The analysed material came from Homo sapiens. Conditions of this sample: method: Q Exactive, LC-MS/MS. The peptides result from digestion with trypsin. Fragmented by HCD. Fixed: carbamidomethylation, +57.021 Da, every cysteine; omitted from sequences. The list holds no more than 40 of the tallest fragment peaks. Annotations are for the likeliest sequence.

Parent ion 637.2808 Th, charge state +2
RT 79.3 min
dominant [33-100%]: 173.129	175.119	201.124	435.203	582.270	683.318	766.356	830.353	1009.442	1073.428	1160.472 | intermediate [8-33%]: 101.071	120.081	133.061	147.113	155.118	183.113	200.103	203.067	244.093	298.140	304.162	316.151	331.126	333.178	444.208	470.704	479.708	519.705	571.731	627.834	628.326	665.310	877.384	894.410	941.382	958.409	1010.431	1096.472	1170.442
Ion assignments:
- 175.119: y1
- 304.162: y2
- 435.203: y3
- 582.270: y4
- 683.318: y5
- 830.353: y6
- 958.409: y7
- 479.708: y7²⁺
- 1073.428: y8
- 1160.472: y9
- 201.124: b2
- 316.151: b3
- 444.208: b4
- 665.310: y5-H2O
- 766.356: y6-CH4SO
- 894.410: y7-CH4SO
- 941.382: y7-NH3
- 470.704: y7-H2O²⁺
- 1009.442: y8-CH4SO
- 1096.472: y9-CH4SO
- 571.731: y9-H2O²⁺
- 183.113: b2-H2O
- 298.140: b3-H2O
- 173.129: a2
- 203.067: internal SD
- 244.093: internal DQ
- 331.126: internal SDQ
- 101.071: immonium Q
- 120.081: immonium F
Candidate sequences:
  LSDQM[Oxidation]TFMER (99%)
Calculated monoisotopic mass: 1272.5479 Da
Precursor error: -0.6 ppm
Order taken from the database: none